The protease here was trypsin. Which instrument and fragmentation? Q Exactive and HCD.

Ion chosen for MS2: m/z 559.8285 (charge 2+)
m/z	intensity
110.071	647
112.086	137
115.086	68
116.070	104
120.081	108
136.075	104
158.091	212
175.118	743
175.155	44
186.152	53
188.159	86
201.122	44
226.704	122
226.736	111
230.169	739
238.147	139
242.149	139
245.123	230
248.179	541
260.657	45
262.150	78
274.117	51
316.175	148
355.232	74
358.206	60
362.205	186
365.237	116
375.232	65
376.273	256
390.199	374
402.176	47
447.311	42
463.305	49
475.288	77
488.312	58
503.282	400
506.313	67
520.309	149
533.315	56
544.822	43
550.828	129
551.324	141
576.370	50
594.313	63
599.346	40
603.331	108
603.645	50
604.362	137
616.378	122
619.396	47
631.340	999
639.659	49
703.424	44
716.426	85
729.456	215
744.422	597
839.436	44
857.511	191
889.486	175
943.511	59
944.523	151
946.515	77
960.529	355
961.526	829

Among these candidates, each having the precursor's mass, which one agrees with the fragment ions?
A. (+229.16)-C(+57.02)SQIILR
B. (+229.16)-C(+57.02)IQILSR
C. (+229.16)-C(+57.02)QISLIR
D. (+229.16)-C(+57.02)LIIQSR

Candidate B. A count of matched b and y ions gives 5 for A, 12 for B, 7 for C and 9 for D.

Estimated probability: 99%
Fragment matches:
- imm(R-17), 112.086
- y1-17, 158.091
- y1, 175.118
- internal-LS, 201.122
- tag ion, 230.169
- internal-IQ, 242.149
- y2-17, 245.123
- y2, 262.150
- internal-IQI, 355.232
- y3-17, 358.206
- a1, 362.205
- y6^2+, 365.237
- y3, 375.232
- b1, 390.199
- a2, 475.288
- y4, 488.312
- b2, 503.282
- prec-18^2+, 550.828
- prec-18^2+ M+1, 551.324
- y5-17, 599.346
- y5, 616.378
- b3, 631.340
- a4, 716.426
- y6, 729.456
- b4, 744.422
- b5, 857.511